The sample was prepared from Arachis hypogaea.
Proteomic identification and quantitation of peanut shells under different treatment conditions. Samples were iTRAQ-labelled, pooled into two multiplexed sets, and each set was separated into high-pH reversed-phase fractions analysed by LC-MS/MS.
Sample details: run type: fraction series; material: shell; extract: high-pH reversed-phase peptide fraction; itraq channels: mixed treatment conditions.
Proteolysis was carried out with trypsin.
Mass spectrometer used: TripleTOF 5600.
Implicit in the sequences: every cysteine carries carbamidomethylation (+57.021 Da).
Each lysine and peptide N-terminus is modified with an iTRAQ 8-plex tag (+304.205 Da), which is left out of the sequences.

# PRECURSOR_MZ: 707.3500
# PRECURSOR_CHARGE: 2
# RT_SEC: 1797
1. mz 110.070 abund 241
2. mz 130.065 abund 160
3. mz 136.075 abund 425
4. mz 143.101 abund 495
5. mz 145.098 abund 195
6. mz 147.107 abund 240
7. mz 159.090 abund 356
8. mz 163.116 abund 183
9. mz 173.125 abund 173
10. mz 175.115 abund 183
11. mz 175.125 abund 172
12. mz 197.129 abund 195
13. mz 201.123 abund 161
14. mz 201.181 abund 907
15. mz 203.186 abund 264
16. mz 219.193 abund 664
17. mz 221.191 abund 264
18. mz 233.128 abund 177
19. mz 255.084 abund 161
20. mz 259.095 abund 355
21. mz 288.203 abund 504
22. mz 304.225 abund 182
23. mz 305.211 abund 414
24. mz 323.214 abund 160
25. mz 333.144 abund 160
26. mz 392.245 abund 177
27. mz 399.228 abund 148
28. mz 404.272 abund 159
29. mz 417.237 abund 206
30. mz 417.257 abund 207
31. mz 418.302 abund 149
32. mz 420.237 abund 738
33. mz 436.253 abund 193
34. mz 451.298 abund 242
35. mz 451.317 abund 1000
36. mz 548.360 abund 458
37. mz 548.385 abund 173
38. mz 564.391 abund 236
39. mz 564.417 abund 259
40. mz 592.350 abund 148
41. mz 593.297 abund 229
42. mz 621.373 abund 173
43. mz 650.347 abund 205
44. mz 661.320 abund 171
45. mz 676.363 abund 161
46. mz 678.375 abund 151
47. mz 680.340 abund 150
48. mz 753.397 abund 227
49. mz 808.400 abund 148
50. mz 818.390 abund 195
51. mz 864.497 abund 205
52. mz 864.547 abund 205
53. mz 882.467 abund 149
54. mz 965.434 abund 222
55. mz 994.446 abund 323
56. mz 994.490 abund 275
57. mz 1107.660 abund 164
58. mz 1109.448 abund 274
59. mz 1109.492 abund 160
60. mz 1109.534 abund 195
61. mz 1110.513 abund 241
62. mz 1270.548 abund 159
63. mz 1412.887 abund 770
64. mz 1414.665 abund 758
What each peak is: 288.203 -> y_2 +LR, 417.237 -> y_3 +E, 661.320 -> y_5 +ED, 994.446 -> y_7 +WF, 420.237 -> b_1 +D, 753.397 -> b_3 +WF, 399.228 -> y_3-H2O, 392.245 -> a_1, 159.090 -> immonium W, 305.211 -> cleaved tag
Peptide: DWFEDELR
Estimated confidence: 0.95
Mods: only the fixed ones | Molecular formula: C57[13C]7H92N15[15N]O20 | Calculated monoisotopic mass: 1412.6879 Da | Mass error: -1.7 ppm | Share of listed intensity explained: 18% | Cleavages seen: 4 of 7 | From protein: HEAT repeat-containing protein 5B (Ahy_A04g017089, A0A445D9W0) | Residues: 629-636 | Measured neutral mass: 1412.685 Da